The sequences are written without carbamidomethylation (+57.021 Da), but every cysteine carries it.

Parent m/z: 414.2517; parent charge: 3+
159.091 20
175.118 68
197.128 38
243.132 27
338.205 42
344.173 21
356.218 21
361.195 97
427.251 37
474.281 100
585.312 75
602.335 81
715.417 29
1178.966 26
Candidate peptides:
#1 ELLAVLQLWR, 0.99
Modified residues: none
Elemental formula: C59H97N15O14
Calculated monoisotopic mass: 1239.7339 Da
Mass error: -0.5 ppm
Share of listed intensity explained: 91%
Backbone bonds with an ion: 8 of 9
Measured neutral mass: 1239.733 Da
Residues the ladder does not order: E1-L2
Annotated peaks: 159.091 (imm W); 175.118 (y1); 243.132 (b2); 338.205 (b3-H2O); 344.173 (y2-NH3); 356.218 (b3); 361.195 (y2); 427.251 (b4); 474.281 (y3); 585.312 (y4-NH3); 602.335 (y4); 715.417 (y5)

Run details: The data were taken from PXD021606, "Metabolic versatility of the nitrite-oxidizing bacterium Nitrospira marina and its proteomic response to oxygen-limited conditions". The sample was obtained from Nitrospira marina Nb-295. Sample details: strain: Nb-295; material: cells. For digestion, trypsin was used. Measurements were performed with Q Exactive as the instrument.